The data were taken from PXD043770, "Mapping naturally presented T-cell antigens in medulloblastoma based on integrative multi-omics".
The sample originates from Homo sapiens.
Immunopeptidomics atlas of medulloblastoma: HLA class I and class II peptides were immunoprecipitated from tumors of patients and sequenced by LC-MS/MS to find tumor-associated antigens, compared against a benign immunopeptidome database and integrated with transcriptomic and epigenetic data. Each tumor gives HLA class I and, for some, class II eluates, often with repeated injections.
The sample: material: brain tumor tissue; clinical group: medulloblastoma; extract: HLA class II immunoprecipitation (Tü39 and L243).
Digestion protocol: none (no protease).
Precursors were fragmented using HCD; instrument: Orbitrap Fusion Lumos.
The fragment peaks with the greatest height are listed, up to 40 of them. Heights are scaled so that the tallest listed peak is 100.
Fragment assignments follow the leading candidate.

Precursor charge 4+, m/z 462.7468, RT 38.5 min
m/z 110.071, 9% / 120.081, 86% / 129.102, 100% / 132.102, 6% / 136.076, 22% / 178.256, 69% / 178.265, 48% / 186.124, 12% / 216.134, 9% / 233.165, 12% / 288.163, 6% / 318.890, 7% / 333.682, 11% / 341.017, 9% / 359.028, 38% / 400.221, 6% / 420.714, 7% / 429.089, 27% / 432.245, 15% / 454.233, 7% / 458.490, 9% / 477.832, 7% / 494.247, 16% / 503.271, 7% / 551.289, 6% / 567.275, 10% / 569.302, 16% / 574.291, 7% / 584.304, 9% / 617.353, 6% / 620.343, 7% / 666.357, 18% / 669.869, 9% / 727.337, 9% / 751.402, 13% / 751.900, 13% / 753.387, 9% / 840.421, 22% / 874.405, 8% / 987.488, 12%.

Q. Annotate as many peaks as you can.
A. 110.071: imm H, 120.081: imm F, 132.102: y1, 216.134: b2, 333.682: y6^2, 420.714: y8^2, 432.245: y4, 458.490: p-NH3^4, 494.247: y9^2, 551.289: y5-H2O, 569.302: y5, 620.343: b5, 666.357: y6, 753.387: y7, 840.421: y8, 987.488: y9

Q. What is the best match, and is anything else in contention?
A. KSKEFQLFSSPHGKDL
Certainty: very high
Other possibilities: n/a